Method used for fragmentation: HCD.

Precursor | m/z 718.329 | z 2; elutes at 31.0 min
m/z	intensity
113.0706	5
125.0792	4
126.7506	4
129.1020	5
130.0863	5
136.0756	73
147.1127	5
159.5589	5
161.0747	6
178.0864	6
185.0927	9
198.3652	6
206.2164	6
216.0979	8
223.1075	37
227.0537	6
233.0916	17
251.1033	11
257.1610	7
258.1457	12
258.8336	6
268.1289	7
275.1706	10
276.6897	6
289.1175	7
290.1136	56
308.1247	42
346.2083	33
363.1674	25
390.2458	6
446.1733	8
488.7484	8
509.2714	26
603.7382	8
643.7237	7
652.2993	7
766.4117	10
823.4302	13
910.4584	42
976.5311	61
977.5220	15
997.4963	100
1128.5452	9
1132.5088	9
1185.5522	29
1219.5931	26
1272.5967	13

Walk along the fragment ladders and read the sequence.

The neutral mass is 1434.643 Da for the 2+ precursor at m/z 718.329.

y series | from C-terminus | start H2O + H+ (19.018):
y1 147.1127: +128.0949 = K
y2 275.1706: +128.0579 = Q
y3 346.2083: +71.0377 = A
y4 509.2714: +163.0631 = Y
y 766.4117: +257.1403 = maybe E + K, or R + T; order not shown
y 823.4302: +57.0185 = G
y 910.4584: +87.0282 = S
y 997.4963: +87.0379 = S
y 1128.5452: +131.0489 = M
y 1185.5522: +57.0070 = G
y 1272.5967: +87.0445 = S
Interval from the last y ion to the full peptide (MH+): 163.05 = Y

The b series goes from the N-terminus, and its starting value is a proton (1.007):
b2 251.1033: +250.0960 = maybe S + Y; order not shown
b3 308.1247: +57.0214 = G

Result: YSGMSSG{257.1403}YAQK, incomplete where a mass is shown.

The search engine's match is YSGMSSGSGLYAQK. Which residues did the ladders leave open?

257.1403 = SGL (calculated 257.138)
Its calculated mass is 1434.645 Da, and the precursor gives 1434.643.

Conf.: 0.99
Fragment assignments: 147.1127: y1 +K | 275.1706: y2 +Q | 346.2083: y3 +A | 509.2714: y4 +Y | 766.4117: y7 +SGL | 823.4302: y8 +G | 910.4584: y9 +S | 997.4963: y10 +S | 1128.5452: y11 +M | 1185.5522: y12 +G | 1272.5967: y13 +S | 251.1033: b2 +YS | 308.1247: b3 +G | 129.1020: y1-H2O | 130.0863: y1-NH3 | 257.1610: y2-H2O | 258.1457: y2-NH3 | 233.0916: b2-H2O | 290.1136: b3-H2O | 223.1075: a2 | 363.1674: YAQ internal | 136.0756: Imm-Y